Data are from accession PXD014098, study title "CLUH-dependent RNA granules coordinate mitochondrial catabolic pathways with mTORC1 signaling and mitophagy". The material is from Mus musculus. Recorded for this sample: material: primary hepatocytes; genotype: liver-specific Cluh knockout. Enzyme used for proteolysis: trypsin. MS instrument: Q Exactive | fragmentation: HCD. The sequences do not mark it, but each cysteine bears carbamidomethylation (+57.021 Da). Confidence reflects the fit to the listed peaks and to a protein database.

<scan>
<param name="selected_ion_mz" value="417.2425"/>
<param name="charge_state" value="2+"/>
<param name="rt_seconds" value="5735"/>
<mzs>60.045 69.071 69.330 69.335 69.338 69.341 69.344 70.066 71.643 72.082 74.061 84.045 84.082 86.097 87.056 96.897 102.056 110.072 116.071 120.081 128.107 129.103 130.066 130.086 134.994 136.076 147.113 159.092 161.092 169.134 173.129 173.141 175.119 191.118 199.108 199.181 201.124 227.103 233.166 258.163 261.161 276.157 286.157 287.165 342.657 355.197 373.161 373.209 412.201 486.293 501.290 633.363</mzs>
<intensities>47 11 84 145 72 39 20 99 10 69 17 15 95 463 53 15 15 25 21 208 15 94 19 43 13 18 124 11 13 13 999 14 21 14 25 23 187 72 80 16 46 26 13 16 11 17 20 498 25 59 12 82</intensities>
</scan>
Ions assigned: y1 +K 147.113 | y2 +E 276.157 | y3 +P 373.209 | y4 +L 486.293 | y5 +F 633.363 | b2 +SL 201.124 | y1-H2O 129.103 | y1-NH3 130.086 | y3-H2O 355.197 | a1 60.045 | a2 173.129 | internal-PE-CO 199.108 | internal-PE 227.103 | internal-LF-CO 233.166 | internal-LF 261.161 | imm P 70.066 | imm E-H2O 84.045 | imm K-NH3 84.082 | imm L/I 86.097 | imm E 102.056 | imm F 120.081
Top hit: SLFLPEK
Certainty: 0.99
Calculated monoisotopic mass: 832.4695 Da
Matched intensity: 79%
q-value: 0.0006
Source protein: Sulfhydryl oxidase 2 (Qsox2, Q3TMX7)
Order taken from the database: S1-L2